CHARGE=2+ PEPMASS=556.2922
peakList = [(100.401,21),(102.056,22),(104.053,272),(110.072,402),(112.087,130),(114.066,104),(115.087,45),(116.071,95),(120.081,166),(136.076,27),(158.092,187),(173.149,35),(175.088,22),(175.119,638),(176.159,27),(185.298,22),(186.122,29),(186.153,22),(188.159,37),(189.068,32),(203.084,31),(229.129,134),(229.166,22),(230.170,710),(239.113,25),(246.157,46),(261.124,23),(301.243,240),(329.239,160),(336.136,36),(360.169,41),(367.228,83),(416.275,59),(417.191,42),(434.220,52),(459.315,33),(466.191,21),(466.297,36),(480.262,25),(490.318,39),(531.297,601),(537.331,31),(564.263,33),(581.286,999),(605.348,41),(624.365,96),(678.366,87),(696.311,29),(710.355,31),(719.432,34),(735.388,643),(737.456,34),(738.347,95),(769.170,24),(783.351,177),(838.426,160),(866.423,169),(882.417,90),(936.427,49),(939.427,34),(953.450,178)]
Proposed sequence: [+229.1629]-VSDFGMAR
Assignment confidence: 99%
PTMs: a TMT 6/10/11-plex tag on the N-terminus
Elemental formula: C45[13C]4H79N12[15N]O14S
Monoisotopic mass: 1110.5695 Da
Precursor mass error: +0.3 ppm
Backbone bonds with an ion: 7 of 7
Protein match: Tyrosine-protein kinase Tec (TEC, P42680)
Location: 505-512
Species: Homo sapiens
Observed mass: 1110.570 Da
Order not shown by the fragments: none
Peaks accounted for:
- imm M, 104.053
- imm R-NH3, 112.087
- imm F, 120.081
- y1-NH3+, 158.092
- MA-CO internal, 175.088
- y1+, 175.119
- GM internal, 189.068
- MA internal, 203.084
- y2-NH3+, 229.129
- intact tag, 230.170
- y2+, 246.157
- a1+, 301.243
- b1+, 329.239
- FGM internal, 336.136
- y3-NH3+, 360.169
- b2+, 416.275
- y4-NH3+, 417.191
- y4+, 434.220
- b3+, 531.297
- y5-NH3+, 564.263
- y5+, 581.286
- b4+, 678.366
- y6+, 696.311
- b5+, 735.388
- y7+, 783.351
- b6+, 866.423

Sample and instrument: The sample is from Homo sapiens. Recorded for this sample: material: lysate mix of HEK293, K-562, HepG2 cells and placenta; method: kinobeads pull-down, TMT labelled. Digest: trypsin.